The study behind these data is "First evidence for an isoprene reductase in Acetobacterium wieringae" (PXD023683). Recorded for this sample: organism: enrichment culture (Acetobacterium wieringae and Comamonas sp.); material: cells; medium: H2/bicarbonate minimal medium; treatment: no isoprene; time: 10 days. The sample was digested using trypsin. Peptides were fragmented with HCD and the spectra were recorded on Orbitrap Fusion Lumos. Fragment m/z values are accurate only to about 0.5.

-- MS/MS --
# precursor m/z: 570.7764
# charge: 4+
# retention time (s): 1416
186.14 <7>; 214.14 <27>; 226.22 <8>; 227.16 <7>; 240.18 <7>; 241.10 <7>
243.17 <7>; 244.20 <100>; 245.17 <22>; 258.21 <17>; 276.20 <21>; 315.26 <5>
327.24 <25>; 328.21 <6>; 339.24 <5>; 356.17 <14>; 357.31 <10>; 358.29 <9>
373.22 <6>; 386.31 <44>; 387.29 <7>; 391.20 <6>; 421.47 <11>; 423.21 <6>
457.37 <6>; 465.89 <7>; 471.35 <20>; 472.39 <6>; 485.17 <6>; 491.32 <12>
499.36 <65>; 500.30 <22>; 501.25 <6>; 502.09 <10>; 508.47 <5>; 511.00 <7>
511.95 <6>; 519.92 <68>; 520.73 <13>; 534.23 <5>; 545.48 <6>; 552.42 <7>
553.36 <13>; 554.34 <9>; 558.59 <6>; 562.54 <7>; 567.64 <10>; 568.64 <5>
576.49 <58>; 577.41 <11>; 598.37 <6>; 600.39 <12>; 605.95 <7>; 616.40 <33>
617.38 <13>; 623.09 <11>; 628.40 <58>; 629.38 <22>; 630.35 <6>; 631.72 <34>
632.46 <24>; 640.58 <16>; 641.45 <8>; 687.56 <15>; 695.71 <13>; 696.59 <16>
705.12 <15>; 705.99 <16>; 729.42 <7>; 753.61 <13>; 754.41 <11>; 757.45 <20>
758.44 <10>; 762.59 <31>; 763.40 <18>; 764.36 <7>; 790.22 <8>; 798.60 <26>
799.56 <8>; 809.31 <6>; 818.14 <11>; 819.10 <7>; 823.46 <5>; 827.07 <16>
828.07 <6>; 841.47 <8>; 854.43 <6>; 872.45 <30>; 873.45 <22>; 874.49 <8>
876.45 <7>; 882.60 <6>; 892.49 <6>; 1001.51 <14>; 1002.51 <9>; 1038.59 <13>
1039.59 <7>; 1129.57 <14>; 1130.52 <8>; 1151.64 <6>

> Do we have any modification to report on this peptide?
No.

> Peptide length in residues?
20 residues in total.

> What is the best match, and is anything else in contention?
RGTALEEDEQLGNNHPKDEK, probability 99%

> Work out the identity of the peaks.
276.20 y2+, 391.20 y3+, 616.40 y5+, 491.32 y8++, 1038.59 y9+, 519.92 y9++, 1151.64 y10+, 576.49 y10++, 640.58 y11++, 705.12 y12++, 762.59 y13++, 827.07 y14++, 214.14 b2+, 315.26 b3+, 386.31 b4+, 499.36 b5+, 628.40 b6+, 757.45 b7+, 872.45 b8+, 1001.51 b9+, 1129.57 b10+, 258.21 y2-H2O+, 373.22 y3-H2O+, 598.37 y5-H2O+, 854.43 b8-H2O+, 186.14 a2+, 471.35 a5+, 600.39 a6+, 729.42 a7+, 387.29 b4+ isotope, 500.30 b5+ isotope, 617.38 y5+ isotope, 629.38 b6+ isotope, 758.44 b7+ isotope, 1002.51 b9+ isotope, 1039.59 y9+ isotope, 1130.52 b10+ isotope

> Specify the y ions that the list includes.
y2, y3, y5, y8, y9, y10, y11, y12, y13 and y14.